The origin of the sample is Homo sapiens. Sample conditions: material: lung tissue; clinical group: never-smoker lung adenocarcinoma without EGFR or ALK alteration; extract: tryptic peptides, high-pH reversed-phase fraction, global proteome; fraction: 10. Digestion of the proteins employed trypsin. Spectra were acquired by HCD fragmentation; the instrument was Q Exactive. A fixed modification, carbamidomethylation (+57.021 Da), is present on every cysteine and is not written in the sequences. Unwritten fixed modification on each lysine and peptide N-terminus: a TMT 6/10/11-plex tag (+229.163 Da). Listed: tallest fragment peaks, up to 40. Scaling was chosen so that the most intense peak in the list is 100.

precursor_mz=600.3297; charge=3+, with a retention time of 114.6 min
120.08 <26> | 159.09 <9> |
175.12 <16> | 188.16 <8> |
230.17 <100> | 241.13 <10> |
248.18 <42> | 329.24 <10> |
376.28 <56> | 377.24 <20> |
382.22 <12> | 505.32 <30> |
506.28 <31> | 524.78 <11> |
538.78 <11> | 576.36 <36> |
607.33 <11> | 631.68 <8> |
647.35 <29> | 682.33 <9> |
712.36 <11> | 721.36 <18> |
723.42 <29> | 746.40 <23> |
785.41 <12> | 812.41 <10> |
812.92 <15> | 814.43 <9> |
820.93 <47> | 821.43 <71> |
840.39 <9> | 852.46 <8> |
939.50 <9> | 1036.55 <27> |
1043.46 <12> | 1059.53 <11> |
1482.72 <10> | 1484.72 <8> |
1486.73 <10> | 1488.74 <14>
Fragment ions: 376.28 y1, 505.32 y2, 576.36 y3, 723.42 y4, 852.46 y5, 939.50 y6, 1036.55 y7, 647.35 y9++, 377.24 b1, 506.28 b2, 607.33 b3, 382.22 b4++, 538.78 b7++, 712.36 b10++, 746.40 b4-NH3, 1059.53 b7-NH3, 120.08 immonium F, 230.17 intact tag
Candidates:
1. FETRPSEFAEK	0.99
PTMs: only the fixed ones; Elemental formula: C76[13C]8H129N17[15N]2O24; Error: +0.3 ppm; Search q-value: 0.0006; Measured neutral mass: 1797.967 Da